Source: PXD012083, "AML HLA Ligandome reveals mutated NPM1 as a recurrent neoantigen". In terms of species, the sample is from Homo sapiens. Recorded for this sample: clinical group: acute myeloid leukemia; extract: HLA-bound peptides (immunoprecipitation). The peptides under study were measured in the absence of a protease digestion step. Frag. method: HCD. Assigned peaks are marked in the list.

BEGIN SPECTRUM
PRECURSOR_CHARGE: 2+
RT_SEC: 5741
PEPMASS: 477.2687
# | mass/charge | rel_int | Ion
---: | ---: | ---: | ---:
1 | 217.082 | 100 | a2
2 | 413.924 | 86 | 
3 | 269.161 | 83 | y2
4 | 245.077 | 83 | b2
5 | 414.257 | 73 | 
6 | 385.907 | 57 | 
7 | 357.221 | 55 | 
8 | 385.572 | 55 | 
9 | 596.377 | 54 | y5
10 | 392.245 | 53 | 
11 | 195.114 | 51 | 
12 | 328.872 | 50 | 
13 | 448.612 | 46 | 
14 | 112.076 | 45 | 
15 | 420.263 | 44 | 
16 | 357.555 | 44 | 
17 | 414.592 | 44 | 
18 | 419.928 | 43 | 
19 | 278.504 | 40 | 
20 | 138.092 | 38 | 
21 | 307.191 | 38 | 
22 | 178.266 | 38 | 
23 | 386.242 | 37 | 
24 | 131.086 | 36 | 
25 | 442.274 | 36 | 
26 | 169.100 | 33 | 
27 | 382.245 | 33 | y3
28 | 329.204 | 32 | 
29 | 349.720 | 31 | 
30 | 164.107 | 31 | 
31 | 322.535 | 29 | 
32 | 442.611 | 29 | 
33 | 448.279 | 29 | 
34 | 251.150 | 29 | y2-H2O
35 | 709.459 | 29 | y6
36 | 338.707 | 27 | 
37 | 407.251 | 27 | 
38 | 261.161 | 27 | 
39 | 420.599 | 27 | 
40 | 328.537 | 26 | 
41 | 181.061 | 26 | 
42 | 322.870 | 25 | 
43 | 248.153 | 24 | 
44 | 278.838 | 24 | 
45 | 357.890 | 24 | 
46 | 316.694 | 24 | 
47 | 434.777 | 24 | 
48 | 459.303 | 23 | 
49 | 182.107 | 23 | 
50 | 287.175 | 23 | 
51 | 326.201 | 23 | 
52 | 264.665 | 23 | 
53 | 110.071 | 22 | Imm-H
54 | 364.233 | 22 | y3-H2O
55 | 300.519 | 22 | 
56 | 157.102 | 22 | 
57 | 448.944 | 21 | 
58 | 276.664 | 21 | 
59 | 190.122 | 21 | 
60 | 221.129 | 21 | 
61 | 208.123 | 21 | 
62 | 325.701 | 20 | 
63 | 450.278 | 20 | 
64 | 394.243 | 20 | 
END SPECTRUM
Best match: DELTLLHL [95%]
PTMs: none; Formula: C43H72N10O14; Monoisotopic mass: 952.5229 Da; Bond coverage: 4 of 7; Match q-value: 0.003; From protein: Heat shock protein 75 kDa, mitochondrial (TRAP1, Q12931); Protein's organism: Homo sapiens; Observed mass: 952.523 Da